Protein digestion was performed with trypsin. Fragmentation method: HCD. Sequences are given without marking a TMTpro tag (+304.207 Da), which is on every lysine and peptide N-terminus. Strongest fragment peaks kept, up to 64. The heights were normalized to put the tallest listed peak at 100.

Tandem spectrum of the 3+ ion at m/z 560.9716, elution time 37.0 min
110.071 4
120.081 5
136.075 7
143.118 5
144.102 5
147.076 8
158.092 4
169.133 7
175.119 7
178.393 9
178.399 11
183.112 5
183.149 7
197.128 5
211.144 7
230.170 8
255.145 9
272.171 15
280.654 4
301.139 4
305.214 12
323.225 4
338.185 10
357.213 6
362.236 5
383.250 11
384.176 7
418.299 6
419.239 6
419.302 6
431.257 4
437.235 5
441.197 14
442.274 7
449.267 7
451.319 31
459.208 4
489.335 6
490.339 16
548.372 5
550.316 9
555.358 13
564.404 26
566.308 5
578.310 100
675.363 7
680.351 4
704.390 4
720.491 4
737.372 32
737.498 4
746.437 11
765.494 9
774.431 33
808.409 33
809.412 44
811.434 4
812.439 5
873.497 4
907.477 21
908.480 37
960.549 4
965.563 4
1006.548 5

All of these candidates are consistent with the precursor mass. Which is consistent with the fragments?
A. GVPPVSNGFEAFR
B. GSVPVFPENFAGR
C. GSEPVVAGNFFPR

It is C, GSEPVVAGNFFPR. The matched b and y ions number 2 for A, 3 for B and 15 for C.

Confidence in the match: very strong
Fragment annotation: 175.12 = y1, 272.17 = y2, 419.24 = y3, 566.31 = y4, 680.35 = y5, 737.37 = y6, 808.41 = y7, 907.48 = y8, 1006.55 = y9, 362.24 = b1, 449.27 = b2, 578.31 = b3, 675.36 = b4, 774.43 = b5, 873.50 = b6, 158.09 = y1-NH3, 255.15 = y2-NH3, 431.26 = b2-H2O, 550.32 = a3, 746.44 = a5, 169.13 = int. PV-CO, 197.13 = int. PV, 120.08 = immonium F, 305.21 = tag ion